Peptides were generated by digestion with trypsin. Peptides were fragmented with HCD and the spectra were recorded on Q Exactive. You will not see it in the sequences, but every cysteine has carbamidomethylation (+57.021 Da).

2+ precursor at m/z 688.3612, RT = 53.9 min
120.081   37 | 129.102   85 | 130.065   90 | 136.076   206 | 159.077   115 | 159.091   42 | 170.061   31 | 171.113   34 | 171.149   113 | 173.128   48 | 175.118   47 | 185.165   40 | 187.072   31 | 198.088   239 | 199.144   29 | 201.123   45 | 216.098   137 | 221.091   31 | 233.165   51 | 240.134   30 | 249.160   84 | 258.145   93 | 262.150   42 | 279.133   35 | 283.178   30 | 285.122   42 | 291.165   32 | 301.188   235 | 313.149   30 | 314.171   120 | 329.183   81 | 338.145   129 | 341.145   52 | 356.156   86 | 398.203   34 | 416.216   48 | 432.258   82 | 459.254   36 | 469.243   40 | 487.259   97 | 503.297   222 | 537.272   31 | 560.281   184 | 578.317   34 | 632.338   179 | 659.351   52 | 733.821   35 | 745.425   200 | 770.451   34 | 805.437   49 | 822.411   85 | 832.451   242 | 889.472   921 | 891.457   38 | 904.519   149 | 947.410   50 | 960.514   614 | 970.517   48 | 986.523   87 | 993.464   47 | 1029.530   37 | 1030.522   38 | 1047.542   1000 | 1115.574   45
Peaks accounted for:
y(1) +R	175.118
y(2) +S	262.150
y(4) +GL	432.258
y(5) +A	503.297
y(6) +E	632.338
y(7) +L	745.425
y(8) +S	832.451
y(9) +G	889.472
y(10) +A	960.514
y(11) +S	1047.542
b(2) +AS	159.077
b(3) +G	216.098
b(4) +L	329.183
b(5) +S	416.216
b(6) +A	487.259
y(11)-H2O	1029.530
y(11)-NH3	1030.522
b(3)-H2O	198.088
b(5)-H2O	398.203
b(6)-H2O	469.243
a(4)	301.188
a(6)	459.254
int. GL	171.113
int. LS-CO	173.128
int. LS	201.123
int. SGL-H2O	240.134
int. SGL	258.145
int. LEA	314.171
Top hit: ASGLSAGSLEAGLSR - 99%
Elemental formula: C56H98N18O22 | Theoretical neutral mass: 1374.7103 Da | Backbone bonds with an ion: 12 of 14 | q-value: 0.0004 | Neutral mass: 1374.708 Da